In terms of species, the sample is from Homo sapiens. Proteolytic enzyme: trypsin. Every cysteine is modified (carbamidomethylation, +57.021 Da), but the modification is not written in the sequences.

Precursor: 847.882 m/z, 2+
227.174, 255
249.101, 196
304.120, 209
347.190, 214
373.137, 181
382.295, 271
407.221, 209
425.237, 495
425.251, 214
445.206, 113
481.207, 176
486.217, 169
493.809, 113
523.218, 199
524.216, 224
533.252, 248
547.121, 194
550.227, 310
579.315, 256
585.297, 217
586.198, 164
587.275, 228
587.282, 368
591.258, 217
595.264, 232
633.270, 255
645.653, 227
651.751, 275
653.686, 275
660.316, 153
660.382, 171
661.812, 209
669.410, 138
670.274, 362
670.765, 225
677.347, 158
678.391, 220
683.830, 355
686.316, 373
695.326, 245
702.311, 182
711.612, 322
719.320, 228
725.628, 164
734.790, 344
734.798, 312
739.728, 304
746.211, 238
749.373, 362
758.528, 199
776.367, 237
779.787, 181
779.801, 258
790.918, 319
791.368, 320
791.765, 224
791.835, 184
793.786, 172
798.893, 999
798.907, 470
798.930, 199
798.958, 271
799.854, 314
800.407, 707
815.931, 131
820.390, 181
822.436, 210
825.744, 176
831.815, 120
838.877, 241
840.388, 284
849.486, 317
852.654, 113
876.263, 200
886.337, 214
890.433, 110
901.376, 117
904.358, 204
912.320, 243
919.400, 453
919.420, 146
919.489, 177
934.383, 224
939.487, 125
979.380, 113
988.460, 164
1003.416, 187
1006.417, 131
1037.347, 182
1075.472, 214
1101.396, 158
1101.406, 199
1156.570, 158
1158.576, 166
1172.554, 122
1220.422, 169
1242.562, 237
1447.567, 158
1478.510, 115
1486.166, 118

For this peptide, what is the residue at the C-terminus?
K, that is, lysine.

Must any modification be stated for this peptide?
Yes. Reportable: phosphorylation on S4.

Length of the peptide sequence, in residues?
Its length is 16 residues.

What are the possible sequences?
LLES(ph)PGVEAGEGEAEK - very strong, 99%

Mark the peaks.
| m/z | ion |
|---|---|
| 227.174 | b2 |
| 347.190 | y3 |
| 373.137 | GEGE internal |
| 425.237 | b4-H3PO4 |
| 523.218 | b4 |
| 533.252 | y5 |
| 579.315 | b6-H3PO4 |
| 670.274 | y13^2+ |
| 678.391 | b7-H3PO4 |
| 719.320 | y7 |
| 734.798 | y14^2+ |
| 776.367 | b7 |
| 798.893 | p-H3PO4^2+ |
| 838.877 | p-H2O^2+ |
| 901.376 | y9-H2O |
| 919.400 | y9 |
| 1075.472 | y11 |
| 1172.554 | y12 |

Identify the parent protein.
Phostensin (PPP1R18, Q6NYC8), residues 365 to 380.

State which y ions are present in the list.
y3, y5, y7, y9, y11, y12, y13 and y14.

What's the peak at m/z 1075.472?
Peak at m/z 1075.472, assigned y11: the last 11 residues (GVEAGEGEAEK), charge 1+.

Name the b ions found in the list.
b2, b4 and b7.